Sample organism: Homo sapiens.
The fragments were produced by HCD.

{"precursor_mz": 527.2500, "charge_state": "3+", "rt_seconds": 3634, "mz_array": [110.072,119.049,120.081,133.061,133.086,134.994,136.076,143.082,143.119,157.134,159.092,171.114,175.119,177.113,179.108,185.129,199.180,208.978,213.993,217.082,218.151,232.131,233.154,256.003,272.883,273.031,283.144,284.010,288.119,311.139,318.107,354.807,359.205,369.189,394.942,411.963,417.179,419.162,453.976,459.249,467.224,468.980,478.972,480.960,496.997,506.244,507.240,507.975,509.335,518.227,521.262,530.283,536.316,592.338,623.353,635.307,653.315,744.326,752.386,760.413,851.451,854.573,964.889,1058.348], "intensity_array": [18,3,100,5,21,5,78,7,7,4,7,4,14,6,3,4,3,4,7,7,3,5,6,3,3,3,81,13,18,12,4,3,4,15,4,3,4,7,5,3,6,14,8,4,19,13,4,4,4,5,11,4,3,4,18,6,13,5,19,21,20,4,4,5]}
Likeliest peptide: FYTDAMVVFHHVN [99%]
Calculated mass: 1578.7289 Da | Intensity explained: 60% | Protein: Beta,beta-carotene 15,15'-dioxygenase (BCO1, Q9HAY6) | Order taken from the database: F1-Y2, T3-M6
Fragment assignments:
mz,ion
110.072,imm(H)
120.081,imm(F)
133.061,y1
136.076,imm(Y)
217.082,internal-TD
232.131,y2
283.144,a2
288.119,internal-TDA
311.139,b2
369.189,y3
417.179,internal-DAMV
419.162,internal-TDAM
506.244,y4
521.262,internal-VFHH
635.307,y11++
653.315,y5
752.386,y6
851.451,y7